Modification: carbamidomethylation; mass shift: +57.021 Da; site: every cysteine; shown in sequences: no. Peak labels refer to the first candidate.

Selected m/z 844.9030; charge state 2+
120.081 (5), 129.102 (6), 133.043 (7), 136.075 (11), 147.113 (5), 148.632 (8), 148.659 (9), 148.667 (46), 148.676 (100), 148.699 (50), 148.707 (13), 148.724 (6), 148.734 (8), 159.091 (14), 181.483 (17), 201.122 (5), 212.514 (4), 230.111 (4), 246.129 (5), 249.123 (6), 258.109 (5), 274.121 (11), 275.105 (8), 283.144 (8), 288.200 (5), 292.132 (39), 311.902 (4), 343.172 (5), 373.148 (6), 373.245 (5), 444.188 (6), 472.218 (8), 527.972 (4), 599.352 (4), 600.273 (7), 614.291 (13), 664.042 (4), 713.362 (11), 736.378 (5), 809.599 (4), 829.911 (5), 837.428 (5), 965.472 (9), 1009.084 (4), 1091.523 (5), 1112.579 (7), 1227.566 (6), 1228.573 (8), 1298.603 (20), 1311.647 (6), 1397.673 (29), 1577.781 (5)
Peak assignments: Imm-F 120.081, Imm-C(cam) 133.043, y2-H2O 274.121, y2 292.132, b10 2+ 614.291, b8 965.472, b10 1227.566, b10 isotope 1228.573, b11 1298.603, b12 1397.673
Best hit: KPESFFTQFDAVCL
Confidence: very likely
Molecular formula: C78H113N17O23S | Calculated mass: 1687.7916 Da | Backbone bonds with an ion: 4 of 13 | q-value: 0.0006 | Species: Homo sapiens | Specificity: one end was not made by the enzyme

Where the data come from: Species sampled: Homo sapiens. Sample conditions: strain: HEK293T; material: cells; genotype: overexpression of FLAG-tagged LARS; extract: anti-FLAG affinity purification, in-gel digest of LARS band. Enzyme: trypsin. The instrument used was Orbitrap Eclipse.